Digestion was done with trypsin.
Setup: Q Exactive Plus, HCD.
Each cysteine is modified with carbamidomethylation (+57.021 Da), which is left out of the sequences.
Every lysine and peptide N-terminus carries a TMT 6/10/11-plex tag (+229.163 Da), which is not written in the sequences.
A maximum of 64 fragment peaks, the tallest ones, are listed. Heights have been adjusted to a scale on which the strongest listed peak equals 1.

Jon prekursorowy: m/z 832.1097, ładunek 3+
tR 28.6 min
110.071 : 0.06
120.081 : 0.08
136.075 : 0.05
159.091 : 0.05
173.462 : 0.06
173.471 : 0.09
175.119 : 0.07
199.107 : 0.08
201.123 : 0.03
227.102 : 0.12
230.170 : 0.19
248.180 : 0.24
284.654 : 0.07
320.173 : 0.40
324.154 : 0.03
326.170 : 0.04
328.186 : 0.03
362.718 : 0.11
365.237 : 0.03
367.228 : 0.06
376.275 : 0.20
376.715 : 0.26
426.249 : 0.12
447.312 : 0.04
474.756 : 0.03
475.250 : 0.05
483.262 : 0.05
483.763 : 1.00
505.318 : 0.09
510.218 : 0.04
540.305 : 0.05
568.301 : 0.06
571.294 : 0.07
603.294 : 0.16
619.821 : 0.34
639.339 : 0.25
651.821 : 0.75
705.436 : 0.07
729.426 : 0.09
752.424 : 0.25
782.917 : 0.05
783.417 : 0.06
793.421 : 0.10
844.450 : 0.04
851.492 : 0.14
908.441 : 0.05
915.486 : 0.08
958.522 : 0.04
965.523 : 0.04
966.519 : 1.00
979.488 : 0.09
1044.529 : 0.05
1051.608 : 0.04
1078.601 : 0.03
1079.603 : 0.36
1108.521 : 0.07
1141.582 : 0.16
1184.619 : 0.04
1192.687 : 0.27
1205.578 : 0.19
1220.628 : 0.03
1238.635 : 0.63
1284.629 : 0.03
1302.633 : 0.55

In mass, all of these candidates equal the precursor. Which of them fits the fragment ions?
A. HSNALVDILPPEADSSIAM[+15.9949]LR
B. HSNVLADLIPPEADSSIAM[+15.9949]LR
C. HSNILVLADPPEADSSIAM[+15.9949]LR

Final answer: A, HSNALVDILPPEADSSIAM[+15.9949]LR.

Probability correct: 99%
Ions assigned: {"y1": 175.119, "y7": 793.421, "y8": 908.441, "y9": 979.488, "y10": 1108.521, "y11": 1205.578, "y11^2": 603.294, "y12": 1302.633, "y12^2": 651.821, "b1": 367.228, "b3": 568.301, "b3^2": 284.654, "b4": 639.339, "b4^2": 320.173, "b5": 752.424, "b5^2": 376.715, "b6": 851.492, "b6^2": 426.249, "b7": 966.519, "b7^2": 483.763, "b8": 1079.603, "b8^2": 540.305, "b9": 1192.687, "y7-CH4SO": 729.426, "y8-CH4SO": 844.450, "y9-CH4SO": 915.486, "y10-CH4SO": 1044.529, "y11-CH4SO": 1141.582, "y11-CH4SO^2": 571.294, "y12-CH4SO": 1238.635, "y12-H2O": 1284.629, "y12-CH4SO^2": 619.821, "b7-H2O^2": 474.756, "b7-NH3^2": 475.250, "a8": 1051.608, "PE-CO internal": 199.107, "SI internal": 201.123, "PE internal": 227.102, "PPE internal": 324.154, "LVD internal": 328.186, "PPEAD internal": 510.218, "immonium H": 110.071, "intact tag": 230.170}